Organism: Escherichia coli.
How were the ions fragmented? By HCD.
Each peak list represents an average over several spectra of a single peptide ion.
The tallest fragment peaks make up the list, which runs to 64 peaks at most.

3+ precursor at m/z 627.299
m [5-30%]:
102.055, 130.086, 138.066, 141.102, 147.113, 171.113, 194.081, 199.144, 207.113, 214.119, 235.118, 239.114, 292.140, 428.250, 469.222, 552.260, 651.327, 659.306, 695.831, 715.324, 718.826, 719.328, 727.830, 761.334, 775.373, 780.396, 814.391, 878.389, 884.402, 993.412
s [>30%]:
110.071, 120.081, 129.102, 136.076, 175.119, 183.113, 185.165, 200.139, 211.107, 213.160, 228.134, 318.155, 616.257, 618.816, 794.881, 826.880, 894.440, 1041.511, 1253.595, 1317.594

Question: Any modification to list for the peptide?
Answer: Yes: oxidation on M12.

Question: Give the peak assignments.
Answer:
175.119 y1+
469.222 y3+
616.257 y4+
715.324 y5+
878.389 y6+
993.412 y7+
1317.594 y10+
659.306 y10++
727.830 y11++
826.880 y13++
228.134 b2+
552.260 y4-CH4SO+
651.327 y5-CH4SO+
814.391 y6-CH4SO+
1253.595 y10-CH4SO+
695.831 y11-CH4SO++
718.826 y11-H2O++
794.881 y13-CH4SO++
211.107 b2-NH3+
200.139 a2+
235.118 HP internal
239.114 TH internal
110.071 imm. H
136.076 imm. Y
719.328 y11-H2O++ isotope

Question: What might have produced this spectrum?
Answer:
  LNPTHPNIDYVM[+15.9949]YMR (90%)
  LNPTHPNIDYVMYM[+15.9949]R (5%)

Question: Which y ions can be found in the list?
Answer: y1, y3, y4, y5, y6, y7, y10, y11 and y13.